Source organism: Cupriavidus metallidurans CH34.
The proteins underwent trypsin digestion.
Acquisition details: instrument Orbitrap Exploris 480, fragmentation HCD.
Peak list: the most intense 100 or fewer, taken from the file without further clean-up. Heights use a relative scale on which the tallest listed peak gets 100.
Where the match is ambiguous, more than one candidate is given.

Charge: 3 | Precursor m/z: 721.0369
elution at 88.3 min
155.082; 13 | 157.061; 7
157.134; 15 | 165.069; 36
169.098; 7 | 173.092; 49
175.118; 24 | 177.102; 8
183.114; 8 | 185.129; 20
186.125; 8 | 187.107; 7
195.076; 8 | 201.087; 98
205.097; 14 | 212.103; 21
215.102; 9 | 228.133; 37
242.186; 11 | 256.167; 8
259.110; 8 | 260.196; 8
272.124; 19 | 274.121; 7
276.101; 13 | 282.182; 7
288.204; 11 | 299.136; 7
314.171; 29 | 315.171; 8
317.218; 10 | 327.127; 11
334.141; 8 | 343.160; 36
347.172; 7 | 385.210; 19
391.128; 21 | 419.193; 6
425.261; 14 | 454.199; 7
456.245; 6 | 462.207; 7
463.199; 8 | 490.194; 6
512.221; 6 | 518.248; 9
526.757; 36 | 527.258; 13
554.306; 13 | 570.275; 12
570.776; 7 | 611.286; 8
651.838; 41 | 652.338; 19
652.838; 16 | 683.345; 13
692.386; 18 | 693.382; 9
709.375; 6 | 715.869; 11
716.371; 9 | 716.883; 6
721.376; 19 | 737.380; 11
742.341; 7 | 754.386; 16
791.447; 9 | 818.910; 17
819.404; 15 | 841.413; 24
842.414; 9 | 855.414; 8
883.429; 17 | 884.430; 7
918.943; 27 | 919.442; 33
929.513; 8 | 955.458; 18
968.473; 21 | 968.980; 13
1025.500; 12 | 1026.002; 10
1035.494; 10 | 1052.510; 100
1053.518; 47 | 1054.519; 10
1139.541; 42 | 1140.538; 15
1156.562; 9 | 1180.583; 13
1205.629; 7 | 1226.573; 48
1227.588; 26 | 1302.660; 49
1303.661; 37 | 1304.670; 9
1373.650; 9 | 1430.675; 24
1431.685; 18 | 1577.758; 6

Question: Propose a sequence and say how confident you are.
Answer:
  M[+15.9949]QDVQLKPGGYHVMLMGLK | confident, 99%

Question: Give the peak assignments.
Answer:
260.196 → y2
317.218 → y3
692.386 → y6
791.447 → y7
1205.629 → y11
1302.660 → y12
651.838 → y12 2+
276.101 → b2
391.128 → b3
490.194 → b4
242.186 → y2-H2O
456.245 → y8-NH3 2+
212.103 → b2-CH4SO
327.127 → b3-CH4SO
841.413 → b7-H2O
1052.510 → b10-H2O
526.757 → b10-H2O 2+
343.160 → int(QDV)
512.221 → int(PGGYH)
527.258 → b10-H2O 2+ M+1
652.338 → y12 2+ M+1
652.838 → y12 2+ M+2
842.414 → b7-H2O M+1
1053.518 → b10-H2O M+1
1054.519 → b10-H2O M+2
1303.661 → y12 M+1
1304.670 → y12 M+2
Another precursor seems to contribute: AEIAAEFGFSSPNSAEEHLR, 3+, precursor 721.34. Ions: y1 175.118, b2 201.087, y2 288.204, b3 314.171, b4 385.210, y3 425.261, y4 554.306, y5 683.345, y6 754.386, y8 955.458, y10 1139.541, y11 1226.573, y12 1373.650